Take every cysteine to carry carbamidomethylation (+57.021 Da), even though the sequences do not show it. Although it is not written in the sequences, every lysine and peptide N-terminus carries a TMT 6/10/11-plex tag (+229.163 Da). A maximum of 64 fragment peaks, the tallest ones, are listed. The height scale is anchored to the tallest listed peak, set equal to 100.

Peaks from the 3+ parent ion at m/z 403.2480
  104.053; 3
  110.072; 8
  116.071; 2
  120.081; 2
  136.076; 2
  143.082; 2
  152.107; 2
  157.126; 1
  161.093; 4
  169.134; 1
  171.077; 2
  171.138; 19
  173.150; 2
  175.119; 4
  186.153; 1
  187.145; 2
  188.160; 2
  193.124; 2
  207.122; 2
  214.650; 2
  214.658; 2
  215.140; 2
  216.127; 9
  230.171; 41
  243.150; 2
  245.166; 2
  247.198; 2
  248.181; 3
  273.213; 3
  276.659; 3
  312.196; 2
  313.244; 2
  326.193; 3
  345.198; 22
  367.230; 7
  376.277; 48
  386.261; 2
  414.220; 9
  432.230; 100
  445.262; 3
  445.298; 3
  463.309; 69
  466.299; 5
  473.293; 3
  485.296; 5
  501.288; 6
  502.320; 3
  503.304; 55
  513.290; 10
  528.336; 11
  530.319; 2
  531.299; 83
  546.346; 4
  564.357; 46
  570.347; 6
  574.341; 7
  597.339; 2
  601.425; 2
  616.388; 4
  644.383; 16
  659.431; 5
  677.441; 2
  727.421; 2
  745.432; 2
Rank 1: DSVLTSK
Est. probability: 99%
Mods: only the fixed ones; Precursor error: -0.3 ppm; Matched intensity: 77%; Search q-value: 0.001; Protein match: DnaJ homolog subfamily C member 8 (DNAJC8, O75937); Precursor neutral mass: 1206.722 Da; Residues whose order the peaks leave open: none
Interpreted peaks: 432.230 -> b2; 531.299 -> b3; 463.309 -> y2; 503.304 -> a3; 376.277 -> y1; 564.357 -> y3; 230.171 -> tag ion; 345.198 -> b1; 644.383 -> b4; 513.290 -> b3-H2O; 414.220 -> b2-H2O; 659.431 -> y4-H2O; 616.388 -> a4; 546.346 -> y3-H2O; 445.298 -> y2-H2O; 215.140 -> LT internal; 187.145 -> LT-CO internal; 677.441 -> y4; 727.421 -> b5-H2O; 745.432 -> b5

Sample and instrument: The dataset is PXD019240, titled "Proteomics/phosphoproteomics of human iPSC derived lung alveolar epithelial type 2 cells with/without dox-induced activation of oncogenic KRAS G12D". Organism of origin: Homo sapiens. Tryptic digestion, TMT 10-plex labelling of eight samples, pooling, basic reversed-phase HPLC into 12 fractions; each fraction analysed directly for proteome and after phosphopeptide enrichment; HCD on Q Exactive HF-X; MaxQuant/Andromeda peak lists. The peptides result from digestion with trypsin. Instrument used: Q Exactive HF-X. These are deconvoluted peaks, so an ion of higher charge, the precursor included, can appear at its 1+ m/z.